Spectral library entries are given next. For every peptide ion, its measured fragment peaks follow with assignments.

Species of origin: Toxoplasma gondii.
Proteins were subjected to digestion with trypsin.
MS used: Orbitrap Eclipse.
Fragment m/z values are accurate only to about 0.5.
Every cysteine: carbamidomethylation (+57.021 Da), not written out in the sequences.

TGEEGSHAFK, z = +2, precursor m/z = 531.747
-----
> moz = 84.0; relInt = 0.279
> moz = 102.0; relInt = 0.403
> moz = 129.1; relInt = 0.433; ion = y1-H2O
> moz = 130.1; relInt = 0.158
> moz = 131.1; relInt = 0.166; ion = a2
> moz = 147.1; relInt = 0.351; ion = y1
> moz = 159.1; relInt = 0.670; ion = b2
> moz = 175.0; relInt = 0.205
> moz = 187.1; relInt = 0.182
> moz = 259.1; relInt = 0.162
> moz = 270.3; relInt = 0.114
> moz = 276.2; relInt = 0.129; ion = y2-H2O
> moz = 288.1; relInt = 0.307; ion = b3
> moz = 294.1; relInt = 0.246; ion = y2
> moz = 295.2; relInt = 0.131
> moz = 353.1; relInt = 0.150
> moz = 365.3; relInt = 0.276; ion = y3
> moz = 376.4; relInt = 0.130
> moz = 387.2; relInt = 0.148
> moz = 388.1; relInt = 0.146
> moz = 394.6; relInt = 0.128
> moz = 395.5; relInt = 0.157
> moz = 399.9; relInt = 0.153
> moz = 401.1; relInt = 0.223
> moz = 411.1; relInt = 0.135
> moz = 417.2; relInt = 0.159; ion = b4
> moz = 418.8; relInt = 0.121
> moz = 425.4; relInt = 0.173
> moz = 434.3; relInt = 0.135
> moz = 437.3; relInt = 0.137
> moz = 439.8; relInt = 0.138
> moz = 442.0; relInt = 0.397
> moz = 443.7; relInt = 0.445
> moz = 444.8; relInt = 0.170
> moz = 450.0; relInt = 0.148
> moz = 452.7; relInt = 0.304; ion = y8^2
> moz = 454.0; relInt = 0.137
> moz = 467.9; relInt = 0.119
> moz = 472.8; relInt = 0.279
> moz = 479.3; relInt = 0.235
> moz = 481.4; relInt = 0.571; ion = y9^2
> moz = 482.5; relInt = 0.353
> moz = 484.2; relInt = 0.128
> moz = 496.3; relInt = 0.319
> moz = 502.2; relInt = 0.174; ion = y4
> moz = 503.5; relInt = 0.165
> moz = 504.5; relInt = 0.166
> moz = 514.0; relInt = 0.556
> moz = 515.1; relInt = 0.191
> moz = 522.6; relInt = 0.737; ion = parent-H2O^2
> moz = 523.3; relInt = 0.360
> moz = 524.1; relInt = 0.119
> moz = 646.4; relInt = 1.000; ion = y6
> moz = 647.4; relInt = 0.331; ion = y6 13C
> moz = 648.3; relInt = 0.125
> moz = 672.4; relInt = 0.134
> moz = 757.5; relInt = 0.285
> moz = 769.5; relInt = 0.210
> moz = 775.4; relInt = 0.602; ion = y7
> moz = 776.5; relInt = 0.252; ion = y7 13C
> moz = 886.5; relInt = 0.193
> moz = 904.6; relInt = 0.264; ion = y8
> moz = 905.5; relInt = 0.133; ion = y8 13C
> moz = 961.5; relInt = 0.424; ion = y9
-----
Certainty: 99%

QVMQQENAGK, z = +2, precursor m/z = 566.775
-----
> moz = 83.9; relInt = 0.067
> moz = 101.1; relInt = 0.093; ion = a1
> moz = 104.0; relInt = 0.295; ion = imm. M
> moz = 129.1; relInt = 0.111; ion = y1-H2O
> moz = 130.2; relInt = 0.070
> moz = 182.1; relInt = 0.132
> moz = 183.1; relInt = 0.227
> moz = 200.2; relInt = 0.365; ion = a2
> moz = 201.1; relInt = 0.066
> moz = 204.1; relInt = 0.143; ion = y2
> moz = 210.1; relInt = 0.099; ion = b2-H2O
> moz = 228.2; relInt = 0.179; ion = b2
> moz = 260.1; relInt = 0.120
> moz = 318.9; relInt = 0.072
> moz = 333.9; relInt = 0.067
> moz = 343.7; relInt = 0.085
> moz = 359.0; relInt = 0.112; ion = b3
> moz = 378.6; relInt = 0.147
> moz = 388.0; relInt = 0.066; ion = y7^2
> moz = 389.1; relInt = 0.129; ion = y4
> moz = 405.6; relInt = 0.065
> moz = 428.1; relInt = 0.064
> moz = 436.1; relInt = 0.073
> moz = 453.3; relInt = 0.104; ion = y8^2
> moz = 456.6; relInt = 0.081
> moz = 469.1; relInt = 0.086
> moz = 472.1; relInt = 0.089
> moz = 477.2; relInt = 0.081
> moz = 481.4; relInt = 0.072
> moz = 483.1; relInt = 0.063
> moz = 493.0; relInt = 0.126
> moz = 498.2; relInt = 0.134
> moz = 499.3; relInt = 0.099
> moz = 500.2; relInt = 0.075
> moz = 512.2; relInt = 0.207
> moz = 513.0; relInt = 0.077
> moz = 515.1; relInt = 0.084
> moz = 516.1; relInt = 0.092
> moz = 518.4; relInt = 0.275; ion = y5
> moz = 520.7; relInt = 0.107
> moz = 531.0; relInt = 0.087
> moz = 533.5; relInt = 0.071
> moz = 535.0; relInt = 0.131
> moz = 538.9; relInt = 0.124
> moz = 542.9; relInt = 0.065
> moz = 544.1; relInt = 0.084
> moz = 544.9; relInt = 0.098
> moz = 547.3; relInt = 0.105
> moz = 548.7; relInt = 0.117
> moz = 549.5; relInt = 0.113
> moz = 558.0; relInt = 1.000; ion = parent-H2O^2
> moz = 586.0; relInt = 0.061
> moz = 628.2; relInt = 0.095
> moz = 629.4; relInt = 0.145; ion = y6-NH3
> moz = 646.4; relInt = 0.223; ion = y6
> moz = 647.4; relInt = 0.119; ion = y6 13C
> moz = 703.4; relInt = 0.072
> moz = 757.4; relInt = 0.229; ion = y7-NH3
> moz = 758.4; relInt = 0.131; ion = y7-NH3 13C
> moz = 774.4; relInt = 0.119; ion = y7
> moz = 775.6; relInt = 0.069; ion = y7 13C
> moz = 905.5; relInt = 0.413; ion = y8
> moz = 906.6; relInt = 0.233; ion = y8 13C
> moz = 1004.5; relInt = 0.096; ion = y9
-----
Certainty: 99%